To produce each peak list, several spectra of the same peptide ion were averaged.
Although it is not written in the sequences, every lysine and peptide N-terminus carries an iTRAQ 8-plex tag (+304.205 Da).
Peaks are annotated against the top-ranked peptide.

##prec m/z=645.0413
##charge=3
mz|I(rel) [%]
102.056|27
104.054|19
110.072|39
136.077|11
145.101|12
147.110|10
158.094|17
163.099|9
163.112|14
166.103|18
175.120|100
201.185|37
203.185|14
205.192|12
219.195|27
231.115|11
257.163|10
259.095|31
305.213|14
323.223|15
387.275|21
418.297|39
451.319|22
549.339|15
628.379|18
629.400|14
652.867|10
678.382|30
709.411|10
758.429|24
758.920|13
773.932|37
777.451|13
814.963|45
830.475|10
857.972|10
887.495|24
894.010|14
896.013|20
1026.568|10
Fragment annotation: 102.056: imm E; 104.054: imm M; 158.094: y1-NH3; 175.120: y1; 257.163: y2-NH3; 259.095: int. EE; 305.213: tag ion; 387.275: y3; 418.297: b1; 549.339: b2; 628.379: y10^2+; 629.400: y5; 652.867: b8^2+; 678.382: b3; 709.411: b9^2+; 773.932: b10^2+; 777.451: b4; 830.475: b11^2+; 887.495: y7; 1026.568: y8-NH3
Top hit: LMEVIREELELVR
Assignment confidence: very strong
Formula: C78[13C]7H149N22[15N]O25S
Calculated mass: 1932.1021 Da
Protein's organism: Escherichia coli
Order taken from the database: I5-R6

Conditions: Organism: Escherichia coli. Fragmentation technique: HCD.